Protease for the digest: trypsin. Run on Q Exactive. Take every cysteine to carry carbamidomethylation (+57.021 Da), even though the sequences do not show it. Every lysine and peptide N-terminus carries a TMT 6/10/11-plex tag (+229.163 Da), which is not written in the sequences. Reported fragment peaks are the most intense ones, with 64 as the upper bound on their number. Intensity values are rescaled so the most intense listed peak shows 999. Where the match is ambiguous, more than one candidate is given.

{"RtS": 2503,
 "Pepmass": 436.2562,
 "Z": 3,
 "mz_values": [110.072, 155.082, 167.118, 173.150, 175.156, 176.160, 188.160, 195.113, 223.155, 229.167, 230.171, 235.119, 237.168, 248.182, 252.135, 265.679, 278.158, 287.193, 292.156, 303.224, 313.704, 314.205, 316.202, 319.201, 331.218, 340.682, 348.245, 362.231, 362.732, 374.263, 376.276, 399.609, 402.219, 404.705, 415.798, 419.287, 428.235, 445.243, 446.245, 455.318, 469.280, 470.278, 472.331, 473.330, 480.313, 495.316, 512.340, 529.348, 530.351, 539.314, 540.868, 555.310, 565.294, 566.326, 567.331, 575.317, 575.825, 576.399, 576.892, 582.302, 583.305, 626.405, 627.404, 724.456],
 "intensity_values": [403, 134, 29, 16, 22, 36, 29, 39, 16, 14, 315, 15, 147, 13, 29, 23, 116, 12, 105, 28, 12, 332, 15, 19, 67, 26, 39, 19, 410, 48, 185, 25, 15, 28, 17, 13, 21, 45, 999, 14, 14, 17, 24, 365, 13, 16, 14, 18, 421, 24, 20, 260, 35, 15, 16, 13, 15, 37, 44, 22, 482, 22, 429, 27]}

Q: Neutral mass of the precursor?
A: (m/z − 1.00728) × 3 = 1305.747 Da.

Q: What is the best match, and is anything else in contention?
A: TDHPPGPK, probability 0.99

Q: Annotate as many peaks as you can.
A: b2 = 446.245 | b3 = 583.305 | y4 = 627.404 | y3 = 530.351 | y5(2+) = 362.732 | imm(H) = 110.072 | y2 = 473.330 | y4(2+) = 314.205 | whole tag = 230.171 | a3 = 555.310 | y1 = 376.276 | y2(2+) = 237.168 | internal PG = 155.082 | b3(2+) = 292.156 | b1 = 331.218 | internal PP = 195.113 | b3-H2O = 565.294 | internal PPG = 252.135 | internal PP-CO = 167.118 | a1 = 303.224 | y5 = 724.456 | b4(2+) = 340.682 | y3(2+) = 265.679 | b2-H2O = 428.235 | internal HP = 235.119 | y3-H2O = 512.340 | y2-H2O = 455.318

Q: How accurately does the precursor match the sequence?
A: Taking 436.2555 as the calculated m/z, the error equals +1.6 ppm.

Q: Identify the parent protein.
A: Ig-like domain-containing protein (A0ABI7Y1J8), residues 237 to 244 (shared; other genes: 14).

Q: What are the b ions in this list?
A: b1, b2, b3 and b4.

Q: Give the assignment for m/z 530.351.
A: m/z: 530.351 | Ion: y3 | Description: the last 3 residues (GPK), charge 1+